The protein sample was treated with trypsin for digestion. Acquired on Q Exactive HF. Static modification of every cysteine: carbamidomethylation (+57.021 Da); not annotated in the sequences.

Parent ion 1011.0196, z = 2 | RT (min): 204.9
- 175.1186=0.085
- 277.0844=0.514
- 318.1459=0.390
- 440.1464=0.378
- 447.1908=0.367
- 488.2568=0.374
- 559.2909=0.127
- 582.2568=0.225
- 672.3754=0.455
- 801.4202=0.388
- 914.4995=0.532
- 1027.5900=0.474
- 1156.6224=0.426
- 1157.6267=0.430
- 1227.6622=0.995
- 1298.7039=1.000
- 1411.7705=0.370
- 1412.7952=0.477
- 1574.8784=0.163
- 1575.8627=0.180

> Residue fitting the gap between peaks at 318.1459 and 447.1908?
The separation is 129.0449, consistent with glutamate (E) at residue mass 129.0426.

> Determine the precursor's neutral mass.
2020.025 Da, obtained as 2 × (m/z − 1.00728).

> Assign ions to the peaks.
175.1186: y1
488.2568: y5
559.2909: y6
672.3754: y7
801.4202: y8
914.4995: y9
1027.5900: y10
1156.6224: y11
1227.6622: y12
1298.7039: y13
1411.7705: y14
1574.8784: y15
318.1459: b3
447.1908: b4
277.0844: internal-M(ox)E
440.1464: internal-M(ox)EY
1157.6267: y11 isotope

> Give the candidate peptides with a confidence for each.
{"AVM(ox)EYLAAEILELAGNAAR": 0.99}

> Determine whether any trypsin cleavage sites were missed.
The peptide contains none.